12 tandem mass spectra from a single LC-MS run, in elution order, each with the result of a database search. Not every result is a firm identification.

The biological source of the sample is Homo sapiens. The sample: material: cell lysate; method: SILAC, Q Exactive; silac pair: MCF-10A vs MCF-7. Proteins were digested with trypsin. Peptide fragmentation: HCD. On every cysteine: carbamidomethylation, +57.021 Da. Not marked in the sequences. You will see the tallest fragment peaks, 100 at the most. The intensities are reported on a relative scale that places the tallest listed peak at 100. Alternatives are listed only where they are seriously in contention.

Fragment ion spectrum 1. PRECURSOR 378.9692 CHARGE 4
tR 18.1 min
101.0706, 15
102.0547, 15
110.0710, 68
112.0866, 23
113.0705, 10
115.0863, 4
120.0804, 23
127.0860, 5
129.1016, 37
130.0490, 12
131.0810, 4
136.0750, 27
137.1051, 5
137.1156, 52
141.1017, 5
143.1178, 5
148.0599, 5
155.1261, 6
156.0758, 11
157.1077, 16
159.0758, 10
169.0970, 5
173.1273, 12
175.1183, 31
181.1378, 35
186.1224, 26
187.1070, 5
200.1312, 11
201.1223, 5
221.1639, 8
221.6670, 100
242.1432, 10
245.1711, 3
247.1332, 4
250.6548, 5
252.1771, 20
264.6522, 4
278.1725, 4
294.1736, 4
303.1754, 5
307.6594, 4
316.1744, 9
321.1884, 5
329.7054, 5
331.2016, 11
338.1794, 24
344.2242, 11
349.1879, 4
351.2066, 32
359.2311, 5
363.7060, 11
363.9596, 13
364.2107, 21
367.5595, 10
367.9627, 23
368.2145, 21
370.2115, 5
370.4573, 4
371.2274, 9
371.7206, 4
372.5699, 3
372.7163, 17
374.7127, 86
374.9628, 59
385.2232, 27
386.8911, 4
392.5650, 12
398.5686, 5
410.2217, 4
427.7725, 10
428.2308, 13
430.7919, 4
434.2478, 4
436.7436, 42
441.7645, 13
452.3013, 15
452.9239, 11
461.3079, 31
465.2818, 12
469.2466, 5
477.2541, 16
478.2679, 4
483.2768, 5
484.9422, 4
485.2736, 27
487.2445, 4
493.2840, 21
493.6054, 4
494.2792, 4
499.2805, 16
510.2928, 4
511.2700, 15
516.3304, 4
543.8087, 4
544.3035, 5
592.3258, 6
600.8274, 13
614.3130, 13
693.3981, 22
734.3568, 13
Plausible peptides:
1. RRNTLQLHRYR	high
Peaks accounted for: imm Q 101.0706, imm H 110.0710, imm R-NH3 112.0866, imm Y 136.0750, b_2 2+ 157.1077, y_1 175.1183, b_4 2+ 264.6522, y_4-NH3 2+ 307.6594, y_4 2+ 316.1744, y_2 338.1794, y_5 2+ 372.7163, precursor-NH3 4+ 374.7127, precursor-NH3 4+ isotope 374.9628, b_6 2+ 385.2232, b_9 3+ 392.5650, b_3-NH3 410.2217, y_6-NH3 2+ 428.2308, y_6 2+ 436.7436, b_7 2+ 441.7645, y_10 3+ 452.9239, y_3-NH3 477.2541, y_7 2+ 493.2840, y_3 494.2792, b_8 2+ 510.2928, b_4-NH3 511.2700, y_8 2+ 543.8087, y_9 2+ 600.8274, y_4-NH3 614.3130

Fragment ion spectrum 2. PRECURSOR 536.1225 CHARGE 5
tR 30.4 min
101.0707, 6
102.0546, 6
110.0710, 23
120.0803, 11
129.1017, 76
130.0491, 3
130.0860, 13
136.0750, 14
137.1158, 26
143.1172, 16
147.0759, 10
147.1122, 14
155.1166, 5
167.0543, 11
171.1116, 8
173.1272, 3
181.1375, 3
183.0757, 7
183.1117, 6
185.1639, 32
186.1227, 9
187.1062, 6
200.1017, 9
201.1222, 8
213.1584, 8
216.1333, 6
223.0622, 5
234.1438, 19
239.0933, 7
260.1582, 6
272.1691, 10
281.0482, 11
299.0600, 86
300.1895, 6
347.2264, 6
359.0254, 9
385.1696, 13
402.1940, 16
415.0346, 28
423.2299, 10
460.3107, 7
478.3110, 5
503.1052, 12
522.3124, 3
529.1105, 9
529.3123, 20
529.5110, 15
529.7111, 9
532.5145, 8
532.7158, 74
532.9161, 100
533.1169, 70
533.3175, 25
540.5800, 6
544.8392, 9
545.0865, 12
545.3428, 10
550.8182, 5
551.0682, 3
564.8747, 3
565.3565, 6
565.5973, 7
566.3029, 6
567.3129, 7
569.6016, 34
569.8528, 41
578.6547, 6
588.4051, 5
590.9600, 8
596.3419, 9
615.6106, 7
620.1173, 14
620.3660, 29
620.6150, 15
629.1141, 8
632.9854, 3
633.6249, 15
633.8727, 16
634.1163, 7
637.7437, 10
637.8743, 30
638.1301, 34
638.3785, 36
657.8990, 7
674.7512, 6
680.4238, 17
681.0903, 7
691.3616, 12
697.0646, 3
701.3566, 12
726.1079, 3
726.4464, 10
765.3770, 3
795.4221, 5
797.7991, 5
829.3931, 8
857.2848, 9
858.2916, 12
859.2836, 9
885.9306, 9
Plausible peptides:
1. KASDVHEVRKVLGEKGKNIKIISK	fairly high
Peaks accounted for: imm E 102.0546, imm H 110.0710, y_1-H2O 129.1017, y_1-NH3 130.0860, y_1 147.1122, b_2-NH3 183.1117, y_2-H2O 216.1333, y_2 234.1438, y_3 347.2264, b_4-NH3 385.1696, b_4 402.1940, y_4 460.3107, precursor-H2O 5+ 532.5145, precursor-NH3 5+ 532.7158, precursor-NH3 5+ isotope 532.9161, precursor-NH3 5+ 2nd isotope 533.1169, precursor-NH3 5+ 3rd isotope 533.3175, y_10 2+ 564.8747, b_16 3+ 578.6547, y_5 588.4051, y_12 2+ 657.8990, y_18 3+ 680.4238, b_19 3+ 697.0646, y_19 3+ 726.1079

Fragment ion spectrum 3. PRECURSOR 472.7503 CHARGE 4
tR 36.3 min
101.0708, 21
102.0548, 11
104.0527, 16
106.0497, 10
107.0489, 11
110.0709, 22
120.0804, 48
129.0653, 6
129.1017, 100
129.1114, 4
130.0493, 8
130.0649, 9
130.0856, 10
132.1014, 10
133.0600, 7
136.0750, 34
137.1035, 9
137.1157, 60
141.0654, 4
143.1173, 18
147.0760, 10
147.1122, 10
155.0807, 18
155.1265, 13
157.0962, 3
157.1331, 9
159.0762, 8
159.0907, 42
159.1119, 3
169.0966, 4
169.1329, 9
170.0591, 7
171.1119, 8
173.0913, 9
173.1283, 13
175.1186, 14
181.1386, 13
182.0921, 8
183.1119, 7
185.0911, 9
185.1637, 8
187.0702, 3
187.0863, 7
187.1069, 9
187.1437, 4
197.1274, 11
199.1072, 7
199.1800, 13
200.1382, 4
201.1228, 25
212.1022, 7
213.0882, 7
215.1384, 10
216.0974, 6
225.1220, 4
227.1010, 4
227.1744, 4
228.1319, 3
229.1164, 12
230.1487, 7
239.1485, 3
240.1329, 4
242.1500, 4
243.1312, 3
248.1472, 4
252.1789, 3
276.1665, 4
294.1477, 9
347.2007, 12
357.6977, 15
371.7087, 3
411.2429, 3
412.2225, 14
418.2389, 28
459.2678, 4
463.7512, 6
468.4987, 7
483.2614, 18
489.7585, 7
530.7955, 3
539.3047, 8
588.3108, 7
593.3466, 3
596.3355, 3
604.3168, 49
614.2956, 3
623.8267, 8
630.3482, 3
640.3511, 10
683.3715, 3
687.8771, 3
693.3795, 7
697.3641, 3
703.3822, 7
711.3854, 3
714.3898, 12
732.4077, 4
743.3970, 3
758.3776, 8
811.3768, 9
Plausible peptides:
1. QAWQKADINTKWAATR	high
Peaks accounted for: a_1 101.0708, imm R 129.1114, imm W 159.0907, y_1 175.1186, b_2-H2O 182.0921, y_2 276.1665, y_5-NH3 2+ 294.1477, y_3 347.2007, y_6-H2O 2+ 357.6977, y_4 418.2389, precursor-NH3 4+ 468.4987, y_9 2+ 530.7955, y_10 2+ 588.3108, y_5 604.3168, y_11 2+ 623.8267, y_12 2+ 687.8771, y_6-H2O 714.3898, y_6 732.4077, y_13-NH3 2+ 743.3970, b_7-NH3 811.3768

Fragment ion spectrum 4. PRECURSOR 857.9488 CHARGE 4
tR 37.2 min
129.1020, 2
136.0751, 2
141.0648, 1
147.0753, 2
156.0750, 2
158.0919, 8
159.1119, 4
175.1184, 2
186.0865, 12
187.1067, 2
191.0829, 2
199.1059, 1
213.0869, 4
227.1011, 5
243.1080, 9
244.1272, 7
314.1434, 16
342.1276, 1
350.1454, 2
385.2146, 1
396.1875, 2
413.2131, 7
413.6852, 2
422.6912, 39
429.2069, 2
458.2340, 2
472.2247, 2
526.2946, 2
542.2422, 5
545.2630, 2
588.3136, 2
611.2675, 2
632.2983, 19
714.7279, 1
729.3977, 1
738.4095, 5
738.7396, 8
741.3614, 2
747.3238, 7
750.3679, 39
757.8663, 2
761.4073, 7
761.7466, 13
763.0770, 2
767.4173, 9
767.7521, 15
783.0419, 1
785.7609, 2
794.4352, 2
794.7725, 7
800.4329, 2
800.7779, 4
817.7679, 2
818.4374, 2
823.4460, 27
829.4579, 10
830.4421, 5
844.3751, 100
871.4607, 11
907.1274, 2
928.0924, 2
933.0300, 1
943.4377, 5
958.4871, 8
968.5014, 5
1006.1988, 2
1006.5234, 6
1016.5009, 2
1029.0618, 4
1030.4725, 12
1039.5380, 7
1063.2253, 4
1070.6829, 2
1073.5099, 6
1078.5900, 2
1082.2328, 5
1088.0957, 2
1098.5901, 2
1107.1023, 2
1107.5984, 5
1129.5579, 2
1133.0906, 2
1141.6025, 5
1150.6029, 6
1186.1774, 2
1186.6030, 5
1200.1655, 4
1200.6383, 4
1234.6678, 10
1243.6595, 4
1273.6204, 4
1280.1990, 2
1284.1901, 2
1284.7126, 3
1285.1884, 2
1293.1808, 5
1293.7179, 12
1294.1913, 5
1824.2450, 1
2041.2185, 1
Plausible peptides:
1. NAGAVIGKGGKNIKALRTDYNASVSVPDSSGPER	high
Peaks accounted for: imm Y 136.0751, a_2 158.0919, SV-CO internal 159.1119, y_1 175.1184, b_2 186.0865, SV internal 187.1067, PE-CO internal 199.1059, PD internal 213.0869, PE internal 227.1011, b_3 243.1080, b_4 314.1434, a_5 385.2146, b_5-NH3 396.1875, b_5 413.2131, y_8-H2O 2+ 413.6852, y_8 2+ 422.6912, y_4 458.2340, y_9 2+ 472.2247, b_6 526.2946, y_5 545.2630, y_6 632.2983, b_21 3+ 714.7279, b_22 3+ 738.4095, b_22 3+ isotope 738.7396, y_7 747.3238, y_21 3+ 750.3679, b_23 3+ 767.4173, b_23 3+ isotope 767.7521, b_24 3+ 800.4329, b_25 3+ 829.4579, y_8 844.3751, b_19 2+ 933.0300, y_9 943.4377, y_28 3+ 968.5014, y_29 3+ 1006.1988, y_19-H2O 2+ 1016.5009, y_10 1030.4725, b_22-NH3 2+ 1098.5901, b_22 2+ 1107.1023, b_22 2+ isotope 1107.5984, y_11 1129.5579, b_23-H2O 2+ 1141.6025, b_24 2+ 1200.1655, b_25-H2O 2+ 1234.6678, b_25 2+ 1243.6595, b_26-H2O 2+ 1284.1901, b_26-NH3 2+ 1284.7126

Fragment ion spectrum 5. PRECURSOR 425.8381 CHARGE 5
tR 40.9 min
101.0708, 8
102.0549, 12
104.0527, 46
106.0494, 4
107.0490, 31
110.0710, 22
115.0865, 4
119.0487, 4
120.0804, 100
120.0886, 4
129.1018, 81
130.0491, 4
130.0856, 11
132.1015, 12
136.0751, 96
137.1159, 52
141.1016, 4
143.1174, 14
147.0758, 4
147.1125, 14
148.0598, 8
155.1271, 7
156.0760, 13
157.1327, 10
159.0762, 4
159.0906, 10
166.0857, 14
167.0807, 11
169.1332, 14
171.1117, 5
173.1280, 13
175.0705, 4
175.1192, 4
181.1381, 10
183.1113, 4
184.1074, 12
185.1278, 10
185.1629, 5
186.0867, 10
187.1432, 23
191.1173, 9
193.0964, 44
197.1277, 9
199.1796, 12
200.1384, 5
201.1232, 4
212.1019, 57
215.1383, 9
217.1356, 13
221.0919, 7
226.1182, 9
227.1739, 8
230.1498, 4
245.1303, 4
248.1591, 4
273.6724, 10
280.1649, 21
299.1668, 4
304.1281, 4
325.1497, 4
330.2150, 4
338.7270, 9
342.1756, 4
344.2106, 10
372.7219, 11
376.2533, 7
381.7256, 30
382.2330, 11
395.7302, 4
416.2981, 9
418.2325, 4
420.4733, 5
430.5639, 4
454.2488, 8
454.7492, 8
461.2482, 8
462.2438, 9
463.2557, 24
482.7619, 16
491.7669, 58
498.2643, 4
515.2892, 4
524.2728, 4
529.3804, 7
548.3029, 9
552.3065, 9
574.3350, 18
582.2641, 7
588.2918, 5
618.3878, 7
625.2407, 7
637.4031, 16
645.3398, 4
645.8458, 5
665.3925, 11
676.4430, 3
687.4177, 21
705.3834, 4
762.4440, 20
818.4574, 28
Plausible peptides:
1. FKGQILMPNIGYGSNKKTK at M+1	fairly high
Peaks accounted for: imm Q 101.0708, imm M 104.0527, imm F 120.0804, y_1-H2O 129.1018, y_1-NH3 130.0856, imm Y 136.0751, IG-CO internal 143.1174, y_1 147.1125, IG internal 171.1117, PN-CO internal 184.1074, GQ internal 186.0867, GY-CO internal 193.0964, IL-CO internal 199.1796, PN internal 212.1019, LM-CO internal 217.1356, GY internal 221.0919, IL internal 227.1739, y_2-H2O 230.1498, LM internal 245.1303, y_2 248.1591, b_6 2+ 344.2106, y_7-H2O 2+ 372.7219, y_3 376.2533, y_7 2+ 381.7256, y_8-H2O 2+ 454.2488, y_8-NH3 2+ 454.7492, b_4 461.2482, y_8 2+ 463.2557, y_9-H2O 2+ 482.7619, y_9 2+ 491.7669, y_10 2+ 548.3029, b_5 574.3350, y_5 618.3878, y_12-NH3 2+ 645.3398, y_12-NH3 2+ isotope 645.8458, b_6 687.4177, y_7 762.4440, b_7 818.4574

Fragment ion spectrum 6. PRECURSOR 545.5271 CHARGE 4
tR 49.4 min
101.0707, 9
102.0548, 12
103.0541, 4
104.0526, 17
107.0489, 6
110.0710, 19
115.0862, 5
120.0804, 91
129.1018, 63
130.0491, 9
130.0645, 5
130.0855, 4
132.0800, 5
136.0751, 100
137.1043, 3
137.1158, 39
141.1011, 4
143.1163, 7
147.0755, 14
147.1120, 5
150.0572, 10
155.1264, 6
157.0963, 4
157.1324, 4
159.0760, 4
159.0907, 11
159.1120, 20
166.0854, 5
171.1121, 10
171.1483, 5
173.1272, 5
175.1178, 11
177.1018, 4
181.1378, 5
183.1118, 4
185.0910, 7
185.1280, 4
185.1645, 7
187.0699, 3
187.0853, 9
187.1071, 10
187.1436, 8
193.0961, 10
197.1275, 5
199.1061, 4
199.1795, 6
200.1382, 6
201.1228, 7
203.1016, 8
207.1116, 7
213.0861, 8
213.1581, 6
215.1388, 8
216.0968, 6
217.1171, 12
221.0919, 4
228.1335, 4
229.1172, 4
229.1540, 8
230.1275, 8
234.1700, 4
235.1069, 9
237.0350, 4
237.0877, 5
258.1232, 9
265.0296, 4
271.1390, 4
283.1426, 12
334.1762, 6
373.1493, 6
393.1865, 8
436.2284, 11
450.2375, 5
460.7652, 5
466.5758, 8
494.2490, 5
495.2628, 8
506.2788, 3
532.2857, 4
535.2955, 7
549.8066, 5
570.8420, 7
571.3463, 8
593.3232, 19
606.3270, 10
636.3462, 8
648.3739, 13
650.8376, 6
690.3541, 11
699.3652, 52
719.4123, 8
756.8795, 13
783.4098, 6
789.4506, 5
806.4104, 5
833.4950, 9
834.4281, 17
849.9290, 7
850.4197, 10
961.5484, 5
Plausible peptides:
1. LGYFSVDPDSHQGKLVFNR	high
Peaks accounted for: imm Q 101.0707, imm H 110.0710, imm F 120.0804, imm Y 136.0751, a_2 143.1163, b_2 171.1121, y_1 175.1178, b_3 334.1762, y_3 436.2284, y_12 3+ 466.5758, y_4 535.2955, y_9 2+ 549.8066, y_10 2+ 593.3232, y_5 648.3739, y_11 2+ 650.8376, y_12-H2O 2+ 690.3541, y_12 2+ 699.3652, y_13 2+ 756.8795, y_14 2+ 806.4104, y_7 833.4950, y_15 2+ 849.9290, y_8 961.5484

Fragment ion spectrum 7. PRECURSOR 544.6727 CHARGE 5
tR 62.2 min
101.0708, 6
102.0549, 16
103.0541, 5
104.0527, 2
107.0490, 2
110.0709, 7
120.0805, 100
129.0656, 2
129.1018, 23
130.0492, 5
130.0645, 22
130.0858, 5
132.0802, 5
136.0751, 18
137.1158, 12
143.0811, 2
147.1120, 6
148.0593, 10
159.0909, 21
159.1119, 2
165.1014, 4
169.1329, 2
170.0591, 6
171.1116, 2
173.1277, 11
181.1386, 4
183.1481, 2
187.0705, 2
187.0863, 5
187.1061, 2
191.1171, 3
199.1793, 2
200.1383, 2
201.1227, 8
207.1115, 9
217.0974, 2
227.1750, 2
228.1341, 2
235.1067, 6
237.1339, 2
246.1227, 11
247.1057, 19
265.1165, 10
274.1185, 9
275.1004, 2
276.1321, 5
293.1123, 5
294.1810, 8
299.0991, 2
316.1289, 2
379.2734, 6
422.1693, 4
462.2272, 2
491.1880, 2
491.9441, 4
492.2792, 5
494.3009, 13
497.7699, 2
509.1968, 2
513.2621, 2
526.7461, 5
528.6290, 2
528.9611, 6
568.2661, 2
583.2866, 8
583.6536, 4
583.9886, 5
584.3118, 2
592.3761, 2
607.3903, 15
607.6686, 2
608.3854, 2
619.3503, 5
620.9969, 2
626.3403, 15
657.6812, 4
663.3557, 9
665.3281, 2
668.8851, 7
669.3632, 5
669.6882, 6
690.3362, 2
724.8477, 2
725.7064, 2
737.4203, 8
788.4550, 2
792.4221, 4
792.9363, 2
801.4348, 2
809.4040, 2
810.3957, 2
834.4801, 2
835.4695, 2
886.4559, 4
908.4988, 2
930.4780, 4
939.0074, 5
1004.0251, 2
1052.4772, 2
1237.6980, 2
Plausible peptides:
1. EYFSWEGAFQHVGKAFNQGKIFK at M+1	fairly high
Peaks accounted for: imm Q 101.0708, a_1 102.0549, imm H 110.0709, imm F 120.0805, GA internal 129.0656, y_1-H2O 129.1018, y_1-NH3 130.0858, imm Y 136.0751, y_1 147.1120, imm W 159.0909, EG internal 187.0705, KA internal 200.1383, FS-CO internal 207.1115, FS-H2O internal 217.0974, FS internal 235.1067, HV internal 237.1339, SW-CO internal 246.1227, a_2 265.1165, SW internal 274.1185, b_2-H2O 275.1004, FQ internal 276.1321, b_2 293.1123, y_2 294.1810, WE internal 316.1289, b_3-H2O 422.1693, y_13 3+ 491.9441, y_13 3+ isotope 492.2792, b_4-H2O 509.1968, y_15 3+ 583.6536, y_15 3+ isotope 583.9886, y_5 592.3761, y_11 2+ 619.3503, y_17 3+ 626.3403, y_12 2+ 668.8851, y_18 3+ 669.3632, y_13 2+ 737.4203, y_14-NH3 2+ 792.9363, y_14 2+ 801.4348, y_21 3+ 809.4040, y_7 834.4801, y_17-NH3 2+ 930.4780, y_17 2+ 939.0074, y_11 1237.6980

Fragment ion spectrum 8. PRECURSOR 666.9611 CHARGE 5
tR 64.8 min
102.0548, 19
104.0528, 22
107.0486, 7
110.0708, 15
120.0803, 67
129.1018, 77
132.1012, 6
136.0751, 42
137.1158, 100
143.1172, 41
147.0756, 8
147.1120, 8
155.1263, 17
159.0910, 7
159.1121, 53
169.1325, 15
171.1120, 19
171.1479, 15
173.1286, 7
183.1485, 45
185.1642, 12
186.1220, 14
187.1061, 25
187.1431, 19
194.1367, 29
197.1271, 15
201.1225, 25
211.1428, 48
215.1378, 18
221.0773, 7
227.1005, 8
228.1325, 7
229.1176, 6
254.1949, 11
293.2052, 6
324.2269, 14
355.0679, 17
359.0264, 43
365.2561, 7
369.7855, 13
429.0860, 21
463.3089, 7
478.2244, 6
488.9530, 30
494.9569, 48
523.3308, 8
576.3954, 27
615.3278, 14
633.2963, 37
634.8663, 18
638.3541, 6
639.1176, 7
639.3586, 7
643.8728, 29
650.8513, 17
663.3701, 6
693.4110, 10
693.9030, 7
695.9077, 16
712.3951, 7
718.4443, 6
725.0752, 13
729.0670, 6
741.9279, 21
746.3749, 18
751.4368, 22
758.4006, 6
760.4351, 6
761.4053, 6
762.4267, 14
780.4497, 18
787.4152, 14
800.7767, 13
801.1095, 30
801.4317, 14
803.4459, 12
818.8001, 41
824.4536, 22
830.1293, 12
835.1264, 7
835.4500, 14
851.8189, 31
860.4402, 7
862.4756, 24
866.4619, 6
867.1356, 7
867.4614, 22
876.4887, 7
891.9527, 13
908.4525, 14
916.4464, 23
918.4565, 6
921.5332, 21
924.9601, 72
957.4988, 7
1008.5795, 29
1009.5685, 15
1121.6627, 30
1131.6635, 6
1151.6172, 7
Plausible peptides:
1. ARFEELNADLFRGTLDPVEKALRDAKLDK	fairly high
Peaks accounted for: imm E 102.0548, imm F 120.0803, y_1-H2O 129.1018, y_1 147.1120, y_13 3+ 494.9569, b_5 633.2963, y_11-H2O 2+ 634.8663, y_11 2+ 643.8728, precursor-H2O 5+ 663.3701, y_12 2+ 693.4110, y_13 2+ 741.9279, b_6 746.3749, y_20 3+ 762.4267, y_21 3+ 800.7767, y_21 3+ isotope 801.1095, y_22 3+ 824.4536, b_7 860.4402, y_23 3+ 862.4756, b_15 2+ 867.4614, b_16-NH3 2+ 916.4464, b_16 2+ 924.9601, b_20 2+ 1151.6172

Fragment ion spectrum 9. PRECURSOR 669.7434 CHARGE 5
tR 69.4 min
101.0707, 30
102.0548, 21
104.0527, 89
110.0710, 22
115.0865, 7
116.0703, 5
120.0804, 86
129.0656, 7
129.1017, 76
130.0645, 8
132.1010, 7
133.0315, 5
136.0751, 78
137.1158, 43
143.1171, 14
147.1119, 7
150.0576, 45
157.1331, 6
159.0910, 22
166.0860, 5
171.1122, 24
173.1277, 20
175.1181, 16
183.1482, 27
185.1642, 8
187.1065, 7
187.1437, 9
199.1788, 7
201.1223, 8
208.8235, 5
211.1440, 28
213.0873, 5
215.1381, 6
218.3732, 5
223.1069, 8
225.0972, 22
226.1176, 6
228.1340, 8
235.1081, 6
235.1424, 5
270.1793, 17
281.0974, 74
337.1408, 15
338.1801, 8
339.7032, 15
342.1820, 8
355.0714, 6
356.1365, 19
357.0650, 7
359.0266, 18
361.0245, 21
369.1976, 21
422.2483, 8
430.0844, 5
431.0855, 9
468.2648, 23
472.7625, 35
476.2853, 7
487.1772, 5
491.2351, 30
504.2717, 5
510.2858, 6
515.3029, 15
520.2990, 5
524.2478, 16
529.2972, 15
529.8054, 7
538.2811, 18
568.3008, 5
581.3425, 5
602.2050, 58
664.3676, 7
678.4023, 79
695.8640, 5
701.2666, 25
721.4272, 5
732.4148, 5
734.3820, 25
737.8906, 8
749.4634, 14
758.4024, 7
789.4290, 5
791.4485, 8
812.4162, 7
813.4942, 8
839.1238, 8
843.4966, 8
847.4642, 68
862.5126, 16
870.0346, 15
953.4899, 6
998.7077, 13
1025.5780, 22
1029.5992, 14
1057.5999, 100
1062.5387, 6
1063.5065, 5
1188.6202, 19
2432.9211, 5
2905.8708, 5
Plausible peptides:
1. SHMMDVQGSTQDSAIKDFVLKYALPLVGHR at M+1	fairly high
Peaks accounted for: imm Q 101.0707, imm M 104.0527, imm H 110.0710, imm F 120.0804, imm Y 136.0751, y_1 175.1181, b_2 225.0972, LVG internal 270.1793, y_6 2+ 339.7032, b_3 356.1365, y_3 369.1976, y_4 468.2648, LKYA internal 476.2853, b_4 487.1772, y_5 581.3425, b_5 602.2050, y_6 678.4023, b_6 701.2666, y_23 3+ 839.1238, y_8 862.5126, y_9 1025.5780

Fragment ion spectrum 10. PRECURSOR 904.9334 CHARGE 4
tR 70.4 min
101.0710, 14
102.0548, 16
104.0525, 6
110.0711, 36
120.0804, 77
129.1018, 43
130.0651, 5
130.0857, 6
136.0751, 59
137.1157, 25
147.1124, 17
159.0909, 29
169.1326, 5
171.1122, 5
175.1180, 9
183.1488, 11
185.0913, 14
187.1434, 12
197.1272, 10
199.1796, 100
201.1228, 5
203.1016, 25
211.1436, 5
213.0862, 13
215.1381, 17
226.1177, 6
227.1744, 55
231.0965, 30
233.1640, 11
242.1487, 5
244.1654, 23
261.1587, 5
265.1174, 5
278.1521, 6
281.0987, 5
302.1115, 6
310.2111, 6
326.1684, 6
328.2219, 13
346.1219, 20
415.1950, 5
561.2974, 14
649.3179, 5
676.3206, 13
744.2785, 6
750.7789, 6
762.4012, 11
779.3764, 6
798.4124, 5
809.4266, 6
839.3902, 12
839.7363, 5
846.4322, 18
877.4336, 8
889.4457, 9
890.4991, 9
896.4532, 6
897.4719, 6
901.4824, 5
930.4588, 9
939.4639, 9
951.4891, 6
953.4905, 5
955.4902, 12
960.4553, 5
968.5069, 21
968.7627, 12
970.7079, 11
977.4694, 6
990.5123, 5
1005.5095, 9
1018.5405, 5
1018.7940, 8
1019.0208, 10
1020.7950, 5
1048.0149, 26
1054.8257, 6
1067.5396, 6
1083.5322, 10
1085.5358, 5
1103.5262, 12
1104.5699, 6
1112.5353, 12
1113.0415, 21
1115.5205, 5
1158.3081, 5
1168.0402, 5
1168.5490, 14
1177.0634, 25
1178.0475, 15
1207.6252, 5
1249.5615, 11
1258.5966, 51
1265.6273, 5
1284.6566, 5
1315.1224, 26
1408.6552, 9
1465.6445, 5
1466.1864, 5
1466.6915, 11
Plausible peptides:
1. LLTETEDWLYEEGEDQAKQAYVDKLEELMK	high
Peaks accounted for: imm Q 101.0710, imm E 102.0548, imm M 104.0525, y_1-H2O 129.1018, y_1-NH3 130.0857, imm Y 136.0751, y_1 147.1124, imm W 159.0909, a_2 199.1796, b_2 227.1744, y_2 278.1521, b_3-H2O 310.2111, b_3 328.2219, TED internal 346.1219, DWL internal 415.1950, y_5 649.3179, y_6 762.4012, y_21 3+ 839.3902, y_7 890.4991, y_15 2+ 897.4719, y_24 3+ 977.4694, y_8 1005.5095, y_18 2+ 1048.0149, b_9-H2O 1083.5322, y_19-H2O 2+ 1103.5262, y_19 2+ 1112.5353, y_19 2+ isotope 1113.0415, y_20-H2O 2+ 1168.0402, y_29 3+ 1168.5490, y_20 2+ 1177.0634, y_21 2+ 1258.5966, y_22 2+ 1315.1224

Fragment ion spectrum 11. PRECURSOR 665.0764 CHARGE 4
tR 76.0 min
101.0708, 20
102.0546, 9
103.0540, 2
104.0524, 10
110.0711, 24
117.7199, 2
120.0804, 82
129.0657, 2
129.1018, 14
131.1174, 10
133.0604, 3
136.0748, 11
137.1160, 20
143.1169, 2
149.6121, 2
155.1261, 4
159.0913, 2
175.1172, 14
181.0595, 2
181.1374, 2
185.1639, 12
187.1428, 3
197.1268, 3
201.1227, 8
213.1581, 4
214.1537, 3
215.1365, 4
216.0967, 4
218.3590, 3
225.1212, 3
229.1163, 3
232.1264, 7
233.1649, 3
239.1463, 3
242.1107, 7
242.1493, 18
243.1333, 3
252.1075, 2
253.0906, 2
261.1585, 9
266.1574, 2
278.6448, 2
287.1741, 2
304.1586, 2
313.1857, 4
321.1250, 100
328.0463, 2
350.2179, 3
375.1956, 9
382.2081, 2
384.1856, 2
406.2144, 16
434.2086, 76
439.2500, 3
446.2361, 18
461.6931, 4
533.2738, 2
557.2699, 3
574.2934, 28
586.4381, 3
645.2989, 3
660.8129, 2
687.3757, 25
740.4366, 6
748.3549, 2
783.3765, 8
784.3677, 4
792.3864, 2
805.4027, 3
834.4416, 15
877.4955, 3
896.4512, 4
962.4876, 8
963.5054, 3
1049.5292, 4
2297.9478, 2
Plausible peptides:
1. IQASTMAFKQMEQ(+0.98)ISQFLQAAER	low
2. IQASTMAFKQ(+0.98)MEQISQFLQAAER	low
3. IQASTMAFKQMEQISQFLQAAER at M+1	very low
Peaks accounted for for the first candidate: imm Q 101.0708, imm E 102.0546, imm M 104.0524, imm F 120.0804, y_1 175.1172, a_2 214.1537, b_2-NH3 225.1212, b_2 242.1493, y_5-H2O 2+ 278.6448, y_2 304.1586, b_3 313.1857, y_3 375.1956, b_4-H2O 382.2081, y_4 446.2361, y_5-NH3 557.2699, y_5 574.2934, precursor-NH3 4+ 660.8129, y_6 687.3757, b_13 2+ 748.3549, y_7 834.4416, y_8 962.4876, y_9 1049.5292

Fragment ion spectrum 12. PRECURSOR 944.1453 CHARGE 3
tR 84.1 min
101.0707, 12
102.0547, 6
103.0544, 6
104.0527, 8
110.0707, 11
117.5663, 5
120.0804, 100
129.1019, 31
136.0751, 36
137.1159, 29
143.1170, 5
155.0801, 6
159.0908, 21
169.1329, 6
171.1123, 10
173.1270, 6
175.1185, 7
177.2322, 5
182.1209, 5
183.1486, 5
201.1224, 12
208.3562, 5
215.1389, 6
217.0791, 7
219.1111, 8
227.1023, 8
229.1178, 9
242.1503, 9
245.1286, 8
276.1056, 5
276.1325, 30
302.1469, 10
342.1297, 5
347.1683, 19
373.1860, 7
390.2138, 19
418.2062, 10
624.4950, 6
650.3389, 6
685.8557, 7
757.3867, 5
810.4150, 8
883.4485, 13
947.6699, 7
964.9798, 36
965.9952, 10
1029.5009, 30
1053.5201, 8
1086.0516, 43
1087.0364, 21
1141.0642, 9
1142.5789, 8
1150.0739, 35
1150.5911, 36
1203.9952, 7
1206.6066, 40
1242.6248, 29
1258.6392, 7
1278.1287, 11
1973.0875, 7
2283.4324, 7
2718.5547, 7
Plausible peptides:
1. AGFAALQLEYFFTAGPDEVRAWTIR at M+1	fairly high
Peaks accounted for: a_2 101.0707, imm E 102.0547, imm F 120.0804, imm Y 136.0751, GP internal 155.0801, imm W 159.0908, y_1 175.1185, EV-CO internal 201.1224, TI internal 215.1389, FA internal 219.1111, EV internal 229.1178, LQ internal 242.1503, b_3 276.1325, PDE internal 342.1297, b_4 347.1683, a_5 390.2138, b_5 418.2062, y_11 2+ 650.3389, y_12 2+ 685.8557, y_15 2+ 883.4485, y_16 2+ 964.9798, y_17 2+ 1029.5009, y_18 2+ 1086.0516, y_19-H2O 2+ 1141.0642, y_19 2+ 1150.0739, y_20 2+ 1206.6066